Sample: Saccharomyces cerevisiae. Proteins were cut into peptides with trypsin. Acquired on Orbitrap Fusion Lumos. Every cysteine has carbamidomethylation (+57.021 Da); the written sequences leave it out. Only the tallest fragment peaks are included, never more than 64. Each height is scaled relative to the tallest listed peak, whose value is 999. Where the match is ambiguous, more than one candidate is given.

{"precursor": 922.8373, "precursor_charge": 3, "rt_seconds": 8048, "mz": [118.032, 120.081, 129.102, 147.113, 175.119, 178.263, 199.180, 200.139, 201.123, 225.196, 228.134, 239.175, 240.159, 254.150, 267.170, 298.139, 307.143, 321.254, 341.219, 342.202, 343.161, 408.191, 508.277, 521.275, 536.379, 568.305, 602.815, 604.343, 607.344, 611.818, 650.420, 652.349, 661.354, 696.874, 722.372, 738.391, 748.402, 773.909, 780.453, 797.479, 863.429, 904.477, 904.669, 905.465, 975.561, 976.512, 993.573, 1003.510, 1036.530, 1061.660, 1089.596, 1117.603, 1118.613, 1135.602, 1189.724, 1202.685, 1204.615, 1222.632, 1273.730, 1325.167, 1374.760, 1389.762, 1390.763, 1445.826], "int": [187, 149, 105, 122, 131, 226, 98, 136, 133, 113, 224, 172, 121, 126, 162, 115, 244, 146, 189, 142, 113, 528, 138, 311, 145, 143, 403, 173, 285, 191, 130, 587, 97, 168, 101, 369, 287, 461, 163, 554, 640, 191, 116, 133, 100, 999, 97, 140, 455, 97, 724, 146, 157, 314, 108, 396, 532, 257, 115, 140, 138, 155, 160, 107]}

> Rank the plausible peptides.
APEPIVDSLNVSVATALLIDNILTCK
Posterior probability: 99%

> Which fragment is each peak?
147.113 is y(1) | 307.143 is y(2) | 408.191 is y(3) | 521.275 is y(4) | 748.402 is y(6) | 863.429 is y(7) | 976.512 is y(8) | 1089.596 is y(9) | 1202.685 is y(10) | 1374.760 is y(12) | 298.139 is b(3) | 508.277 is b(5) | 607.344 is b(6) | 722.372 is b(7) | 1036.530 is b(10) | 1135.602 is b(11) | 1222.632 is b(12) | 129.102 is y(1)-H2O | 904.477 is b(9)-H2O | 1204.615 is b(12)-H2O | 200.139 is int LN-CO | 201.123 is int SL | 228.134 is int LN | 341.219 is int NIL | 342.202 is int LID | 343.161 is int IDN

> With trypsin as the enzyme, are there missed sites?
None present.

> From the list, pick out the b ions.
b3, b5, b6, b7, b10, b11 and b12.